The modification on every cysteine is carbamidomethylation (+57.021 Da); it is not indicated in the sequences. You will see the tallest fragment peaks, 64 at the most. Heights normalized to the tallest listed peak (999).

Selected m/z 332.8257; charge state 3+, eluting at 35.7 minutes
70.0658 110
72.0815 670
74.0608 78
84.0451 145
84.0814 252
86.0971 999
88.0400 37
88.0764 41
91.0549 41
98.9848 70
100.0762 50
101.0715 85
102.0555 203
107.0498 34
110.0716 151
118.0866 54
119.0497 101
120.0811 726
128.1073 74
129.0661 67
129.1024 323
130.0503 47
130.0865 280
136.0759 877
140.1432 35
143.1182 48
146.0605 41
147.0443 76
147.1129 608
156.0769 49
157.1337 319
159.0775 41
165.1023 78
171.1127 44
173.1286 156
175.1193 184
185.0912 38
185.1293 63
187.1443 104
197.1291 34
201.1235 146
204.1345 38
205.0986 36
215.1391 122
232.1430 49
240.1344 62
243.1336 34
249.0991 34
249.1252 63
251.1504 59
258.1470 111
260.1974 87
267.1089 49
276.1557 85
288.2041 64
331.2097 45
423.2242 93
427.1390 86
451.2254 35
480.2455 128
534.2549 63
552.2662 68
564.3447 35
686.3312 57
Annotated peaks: 147.1129 = y1 +K, 74.0608 = y1 2+, 260.1974 = y2 +I, 686.3312 = y5 +CEH, 129.1024 = y1-H2O, 130.0865 = y1-NH3, 249.0991 = internal EH-H2O, 251.1504 = internal HI, 267.1089 = internal EH, 427.1390 = internal CEH, 84.0451 = immonium E-H2O, 84.0814 = immonium K-NH3, 86.0971 = immonium L/I, 102.0555 = immonium E, 110.0716 = immonium H, 120.0811 = immonium F, 136.0759 = immonium Y
Candidate sequences: {"YFCEHIK": "75%"}
Observed mass: 995.455 Da

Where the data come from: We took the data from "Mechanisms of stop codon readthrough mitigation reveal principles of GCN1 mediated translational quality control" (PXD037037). Species in the dataset: Caenorhabditis elegans and Homo sapiens. The proteins were cleaved with trypsin. Acquisition details: instrument Q Exactive HF, fragmentation HCD.